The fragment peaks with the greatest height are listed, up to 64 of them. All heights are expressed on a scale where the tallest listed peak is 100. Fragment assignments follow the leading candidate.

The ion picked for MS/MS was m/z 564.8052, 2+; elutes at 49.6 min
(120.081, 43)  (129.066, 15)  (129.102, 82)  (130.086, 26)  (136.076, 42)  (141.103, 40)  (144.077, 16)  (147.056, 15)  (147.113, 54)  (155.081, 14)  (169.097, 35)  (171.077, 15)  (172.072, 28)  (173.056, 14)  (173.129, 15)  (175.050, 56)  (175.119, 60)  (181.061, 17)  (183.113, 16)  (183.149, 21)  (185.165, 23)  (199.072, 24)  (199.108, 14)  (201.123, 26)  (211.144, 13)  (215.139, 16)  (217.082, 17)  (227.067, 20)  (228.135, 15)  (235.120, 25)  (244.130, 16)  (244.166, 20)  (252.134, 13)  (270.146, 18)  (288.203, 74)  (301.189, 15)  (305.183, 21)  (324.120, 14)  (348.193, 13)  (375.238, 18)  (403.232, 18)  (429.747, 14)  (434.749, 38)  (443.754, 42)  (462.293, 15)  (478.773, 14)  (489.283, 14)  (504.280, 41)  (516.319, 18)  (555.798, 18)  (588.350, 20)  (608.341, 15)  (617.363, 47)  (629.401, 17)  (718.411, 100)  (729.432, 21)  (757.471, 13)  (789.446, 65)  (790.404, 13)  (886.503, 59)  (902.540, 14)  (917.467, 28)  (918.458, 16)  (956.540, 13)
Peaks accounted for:
y1 +R 175.119
y2 +L 288.203
y3 +D 403.232
y4 +I 516.319
y5 +I 629.401
y6 +Q 757.471
y7-NH3(2+) 434.749
b2-NH3 227.067
prec-H2O(2+) 555.798
Candidates, best first:
- QDQQIIDLR | 99%
Formula: C47H81N15O17 | Mass error: +2.1 ppm | Backbone bonds with an ion: 6 of 8 | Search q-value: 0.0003 | Residues the ladder does not order: Q1-Q3
Another precursor seems to contribute: EDPATLESLR/2 at m/z 565.79, with y3 375.238, y4 504.280, y5 617.363, y6 718.411, y7 789.446, y8 886.503

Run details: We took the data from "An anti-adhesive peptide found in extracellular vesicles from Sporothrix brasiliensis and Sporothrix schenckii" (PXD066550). The material is from Sporothrix sp. Digestion of the proteins employed trypsin. Fragmentation by HCD; spectra measured on Orbitrap Exploris 480.